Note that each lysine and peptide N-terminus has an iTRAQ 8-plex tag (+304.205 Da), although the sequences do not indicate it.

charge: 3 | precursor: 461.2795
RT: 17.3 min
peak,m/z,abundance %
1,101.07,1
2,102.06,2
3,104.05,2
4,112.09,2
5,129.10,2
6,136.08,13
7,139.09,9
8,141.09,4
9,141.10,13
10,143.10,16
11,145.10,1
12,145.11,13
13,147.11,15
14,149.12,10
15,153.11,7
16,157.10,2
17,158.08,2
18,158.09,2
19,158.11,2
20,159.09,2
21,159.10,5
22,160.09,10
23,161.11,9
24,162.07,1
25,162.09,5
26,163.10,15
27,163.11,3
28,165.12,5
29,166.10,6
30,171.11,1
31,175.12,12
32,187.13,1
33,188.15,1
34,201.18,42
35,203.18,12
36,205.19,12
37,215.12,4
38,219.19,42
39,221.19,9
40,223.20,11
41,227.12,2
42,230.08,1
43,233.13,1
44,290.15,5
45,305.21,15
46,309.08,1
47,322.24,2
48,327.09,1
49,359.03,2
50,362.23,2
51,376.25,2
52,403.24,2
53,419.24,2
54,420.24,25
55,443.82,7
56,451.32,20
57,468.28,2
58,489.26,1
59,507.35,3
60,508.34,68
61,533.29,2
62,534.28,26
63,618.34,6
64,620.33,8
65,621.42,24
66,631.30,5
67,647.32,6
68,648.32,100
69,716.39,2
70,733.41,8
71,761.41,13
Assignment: DNNILGK, 50% or DNNLLGK, 50%
Fragment annotation (top candidate): 171.11 int(LG), 305.21 intact tag, 420.24 b1, 451.32 y1, 508.34 y2, 534.28 b2, 620.33 a3, 621.42 y3, 631.30 b3-17, 648.32 b3, 733.41 a4, 761.41 b4

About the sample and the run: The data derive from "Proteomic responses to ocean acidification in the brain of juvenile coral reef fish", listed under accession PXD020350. Organism of origin: Acanthochromis polyacanthus. Enzymatic digestion was performed using trypsin. Measured on Q Exactive HF.